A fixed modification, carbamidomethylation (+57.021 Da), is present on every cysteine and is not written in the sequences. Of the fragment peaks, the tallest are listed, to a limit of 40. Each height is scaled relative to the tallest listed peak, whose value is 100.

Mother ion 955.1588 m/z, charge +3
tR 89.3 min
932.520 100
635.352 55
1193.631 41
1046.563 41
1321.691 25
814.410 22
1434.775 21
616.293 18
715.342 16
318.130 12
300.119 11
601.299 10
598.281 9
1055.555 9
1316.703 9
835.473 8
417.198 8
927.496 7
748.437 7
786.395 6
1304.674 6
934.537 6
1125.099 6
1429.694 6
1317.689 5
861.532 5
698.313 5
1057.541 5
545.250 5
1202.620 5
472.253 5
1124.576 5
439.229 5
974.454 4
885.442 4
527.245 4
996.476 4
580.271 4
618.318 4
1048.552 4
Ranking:
#1 TSEVQAPGGFLENVLQFNPSLPVYTR, probability 99%
PTMs: none
Chemical formula: C130H199N33O40
Calculated mass: 2862.4552 Da
Bond coverage: 13 of 25
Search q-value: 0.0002
Protein: TonB-dependent outer membrane receptor (PBR_2400, D8DUK7)
Precursor neutral mass: 2862.455 Da
Residues the ladder does not order: T1-E3, Q5-A6, P7-F10, L11-V14, P22-V23, Y24-R26
Fragment ions: 300.119 = b3-H2O+; 318.130 = b3+; 417.198 = b4+; 439.229 = y3+; 472.253 = internal PGGFL; 527.245 = b5-H2O+; 598.281 = b6-H2O+; 601.299 = internal PGGFLE; 616.293 = b6+; 635.352 = y5+; 748.437 = y6+; 835.473 = y7+; 932.520 = y8+; 974.454 = b10+; 1046.563 = y9+; 1193.631 = y10+; 1304.674 = y11-NH3+; 1321.691 = y11+; 1429.694 = b14+; 1434.775 = y12+

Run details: The sample was sourced from Segatella baroniae B14. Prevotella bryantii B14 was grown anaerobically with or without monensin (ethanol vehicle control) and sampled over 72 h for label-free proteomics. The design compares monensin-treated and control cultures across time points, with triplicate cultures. Sample conditions: strain: B14; material: cells; medium: M2-B. The digestion used trypsin. MS instrument: Q Exactive HF | fragmentation: HCD.